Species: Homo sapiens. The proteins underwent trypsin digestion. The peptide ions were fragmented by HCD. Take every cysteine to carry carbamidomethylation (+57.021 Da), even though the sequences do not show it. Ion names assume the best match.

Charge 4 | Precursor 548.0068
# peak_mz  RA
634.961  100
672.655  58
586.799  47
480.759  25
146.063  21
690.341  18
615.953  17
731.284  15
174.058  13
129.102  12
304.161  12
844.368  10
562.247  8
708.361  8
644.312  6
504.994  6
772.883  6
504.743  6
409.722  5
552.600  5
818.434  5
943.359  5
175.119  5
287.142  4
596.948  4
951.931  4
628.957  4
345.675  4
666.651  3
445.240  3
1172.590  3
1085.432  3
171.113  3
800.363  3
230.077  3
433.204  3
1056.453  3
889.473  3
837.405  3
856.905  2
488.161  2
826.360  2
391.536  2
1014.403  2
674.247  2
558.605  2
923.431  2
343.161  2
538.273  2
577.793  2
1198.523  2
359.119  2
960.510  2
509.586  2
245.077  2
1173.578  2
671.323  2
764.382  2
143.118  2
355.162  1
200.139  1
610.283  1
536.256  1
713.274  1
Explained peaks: 175.119 y1 | 304.161 y2 | 433.204 y3 | 562.247 y4 | 690.341 y5 | 345.675 y5++ | 818.434 y6 | 409.722 y6++ | 889.473 y7 | 445.240 y7++ | 960.510 y8 | 480.759 y8++ | 538.273 y9++ | 1172.590 y10 | 586.799 y10++ | 391.536 y10+++ | 644.312 y11++ | 708.361 y12++ | 772.883 y13++ | 837.405 y14++ | 558.605 y14+++ | 596.948 y15+++ | 923.431 y16++ | 615.953 y16+++ | 951.931 y17++ | 634.961 y17+++ | 672.655 y18+++ | 504.743 y18++++ | 174.058 b1 | 287.142 b2 | 577.793 y10-H2O++ | 146.063 a1 | 143.118 int LG-CO | 171.113 int LG | 200.139 int AK | 230.077 int GGD | 245.077 int DE | 343.161 int LGGD | 355.162 int PDAA | 359.119 int GGDE | 504.994 y18++++ isotope
Peptide: [Acetyl]-MLGGDEEKDPDAAKKEEER (prob. 0.99)
PTMs: acetylation on the N-terminus; Precursor error: +1.2 ppm; Explained intensity: 83%; Bond coverage: 18 of 18; Source protein: Complexin-1 (CPLX1, O14810); Protein positions: 19-37; Protein's organism: Homo sapiens; Measured neutral mass: 2187.998 Da